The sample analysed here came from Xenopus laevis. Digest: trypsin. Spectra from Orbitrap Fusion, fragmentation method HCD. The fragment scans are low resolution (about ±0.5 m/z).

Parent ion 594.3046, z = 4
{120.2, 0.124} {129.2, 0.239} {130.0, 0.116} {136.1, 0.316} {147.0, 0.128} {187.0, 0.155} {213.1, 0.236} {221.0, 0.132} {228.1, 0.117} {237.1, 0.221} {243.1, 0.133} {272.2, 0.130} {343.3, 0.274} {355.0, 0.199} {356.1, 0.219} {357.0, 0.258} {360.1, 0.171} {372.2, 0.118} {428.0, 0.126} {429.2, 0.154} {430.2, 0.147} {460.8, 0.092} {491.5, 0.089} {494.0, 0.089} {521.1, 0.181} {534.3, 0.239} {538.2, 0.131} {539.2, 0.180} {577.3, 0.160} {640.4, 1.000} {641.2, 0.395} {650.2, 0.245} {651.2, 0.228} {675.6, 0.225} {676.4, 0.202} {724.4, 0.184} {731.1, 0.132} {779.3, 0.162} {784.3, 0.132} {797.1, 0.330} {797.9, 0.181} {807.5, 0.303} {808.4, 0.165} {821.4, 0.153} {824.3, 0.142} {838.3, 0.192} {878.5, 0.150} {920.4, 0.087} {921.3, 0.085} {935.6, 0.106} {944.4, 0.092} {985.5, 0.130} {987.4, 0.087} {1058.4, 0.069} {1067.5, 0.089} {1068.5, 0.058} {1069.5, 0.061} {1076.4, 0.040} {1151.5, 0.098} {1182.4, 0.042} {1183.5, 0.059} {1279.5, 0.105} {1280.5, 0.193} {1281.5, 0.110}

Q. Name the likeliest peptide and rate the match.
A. QYYTLLNQAPDFLHRFYGK
Reliability: secure
Other possibilities: nothing close

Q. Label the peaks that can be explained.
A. 147.0 is y1 | 807.5 is y6 | 920.4 is y7 | 460.8 is y7^2+ | 1067.5 is y8 | 534.3 is y8^2+ | 1182.4 is y9 | 1279.5 is y10 | 640.4 is y10^2+ | 797.1 is y13^2+ | 641.2 is y16^3+ | 784.3 is b13^2+ | 129.2 is y1-H2O | 187.0 is y2-NH3 | 731.1 is y12-H2O^2+ | 538.2 is b4-H2O | 878.5 is b7-H2O | 539.2 is b4-NH3 or b9-H2O^2+ | 120.2 is immonium F | 136.1 is immonium Y | 808.4 is y6 isotope | 1068.5 is y8 isotope

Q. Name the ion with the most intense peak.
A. The signal at m/z 640.4 corresponds to y10^2+, namely the last 10 residues (PDFLHRFYGK), charge 2+.

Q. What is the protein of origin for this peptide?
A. Ras GTPase-activating protein-binding protein 1 isoform X1 (g3bp1.S, A0A8J0UMJ8), residues 51 to 69; the same sequence is also encoded elsewhere (other genes: 1).

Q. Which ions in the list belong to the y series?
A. y1, y6, y7, y8, y9, y10, y13 and y16.